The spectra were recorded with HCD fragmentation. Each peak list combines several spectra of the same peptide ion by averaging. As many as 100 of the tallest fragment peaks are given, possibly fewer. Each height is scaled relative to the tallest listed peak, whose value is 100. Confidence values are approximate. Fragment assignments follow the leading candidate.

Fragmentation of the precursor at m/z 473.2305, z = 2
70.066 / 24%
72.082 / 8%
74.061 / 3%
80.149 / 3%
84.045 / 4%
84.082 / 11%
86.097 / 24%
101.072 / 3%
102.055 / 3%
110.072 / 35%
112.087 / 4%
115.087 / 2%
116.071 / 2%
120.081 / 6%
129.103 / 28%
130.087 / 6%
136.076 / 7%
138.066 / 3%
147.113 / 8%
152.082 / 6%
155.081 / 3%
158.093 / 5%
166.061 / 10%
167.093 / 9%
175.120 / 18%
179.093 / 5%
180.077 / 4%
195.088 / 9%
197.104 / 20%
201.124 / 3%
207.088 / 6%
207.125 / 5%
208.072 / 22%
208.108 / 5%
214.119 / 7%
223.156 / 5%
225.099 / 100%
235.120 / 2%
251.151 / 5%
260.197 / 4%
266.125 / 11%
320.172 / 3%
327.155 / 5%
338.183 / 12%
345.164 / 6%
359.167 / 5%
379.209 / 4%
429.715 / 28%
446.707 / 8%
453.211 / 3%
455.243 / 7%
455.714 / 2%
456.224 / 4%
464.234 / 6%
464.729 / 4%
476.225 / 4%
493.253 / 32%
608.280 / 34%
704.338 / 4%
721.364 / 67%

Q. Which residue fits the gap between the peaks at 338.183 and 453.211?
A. It works out to 115.028, which fits aspartate (D) (residue mass 115.027).

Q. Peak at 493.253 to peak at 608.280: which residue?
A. The gap amounts to 115.027; the matching residue is aspartate (D) at residue mass 115.027.

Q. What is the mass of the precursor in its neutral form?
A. 944.446 Da [(m/z − 1.00728) × 2].

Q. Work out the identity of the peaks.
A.
imm(L/I) 86.097
imm(H) 110.072
imm(R-NH3) 112.087
imm(F) 120.081
y1-NH3 158.093
y1 175.120
a2 197.104
b2-H2O 207.088
internal-HL-CO 223.156
b2 225.099
internal-HL 251.151
b3-H2O 320.172
b3 338.183
y3 379.209
y7++ 429.715
b4 453.211
y4-NH3 476.225
y4 493.253
y5 608.280
y6-NH3 704.338
y6 721.364

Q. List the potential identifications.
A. SHLDNGFR
ID confidence: 0.99
Also possible: none close

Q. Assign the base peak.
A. m/z 225.099 is labelled b2, which refers to the first 2 residues (SH), charge 1+.

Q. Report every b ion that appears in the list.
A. b2, b3 and b4.